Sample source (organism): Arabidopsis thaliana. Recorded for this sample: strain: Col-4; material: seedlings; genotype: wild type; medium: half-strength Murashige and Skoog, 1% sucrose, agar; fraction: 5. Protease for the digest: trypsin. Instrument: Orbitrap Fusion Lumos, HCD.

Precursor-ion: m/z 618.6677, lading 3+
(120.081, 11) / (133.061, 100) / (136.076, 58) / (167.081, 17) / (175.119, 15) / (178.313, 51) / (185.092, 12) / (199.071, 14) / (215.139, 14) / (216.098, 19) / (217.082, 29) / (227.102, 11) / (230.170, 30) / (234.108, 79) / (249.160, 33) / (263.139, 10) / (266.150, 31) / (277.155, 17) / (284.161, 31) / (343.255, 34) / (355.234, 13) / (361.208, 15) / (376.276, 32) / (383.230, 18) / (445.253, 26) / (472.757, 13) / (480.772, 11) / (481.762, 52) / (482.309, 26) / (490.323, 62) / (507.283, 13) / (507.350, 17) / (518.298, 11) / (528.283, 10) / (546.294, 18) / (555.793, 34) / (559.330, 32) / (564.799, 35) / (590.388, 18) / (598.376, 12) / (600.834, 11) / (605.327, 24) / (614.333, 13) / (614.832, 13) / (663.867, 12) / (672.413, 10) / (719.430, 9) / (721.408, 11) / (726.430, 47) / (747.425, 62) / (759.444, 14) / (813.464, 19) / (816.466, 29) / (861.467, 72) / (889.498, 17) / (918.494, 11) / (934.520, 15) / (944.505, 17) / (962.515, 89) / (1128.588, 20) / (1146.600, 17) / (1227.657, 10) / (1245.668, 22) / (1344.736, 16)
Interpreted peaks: 133.061 y1 +N | 234.108 y2 +T | 343.255 b1 +[TMT6plex]-L | 490.323 b2 +F | 747.425 b4 +QE | 861.467 b5 +N | 962.515 b6 +T | 1146.600 b8 +PS | 1245.668 b9 +V | 1344.736 b10 +V | 216.098 y2-H2O | 217.082 y2-NH3 | 944.505 b6-H2O | 1128.588 b8-H2O | 1227.657 b9-H2O | 590.388 a3 | 719.430 a4 | 934.520 a6 | 167.081 internal PS-H2O | 185.092 internal PS | 215.139 internal IT | 249.160 internal YI-CO | 263.139 internal VY | 266.150 internal PSV-H2O | 277.155 internal YI | 284.161 internal PSV | 383.230 internal PSVV | 546.294 internal PSVVY | 120.081 imm(F) | 136.076 imm(Y) | 230.170 intact tag
Candidate peptides:
#1 [TMT6plex]-LFQENTPSVVYITN 99%
Formula: C82[13C]4H133N18[15N]O26
Monoisotopic mass: 1852.9774 Da
Precursor error: +2.1 ppm
Cleavages seen: 10 of 13
Specificity: one end was not made by the enzyme
Order taken from the database: Q3-E4, P7-S8, Y11-I12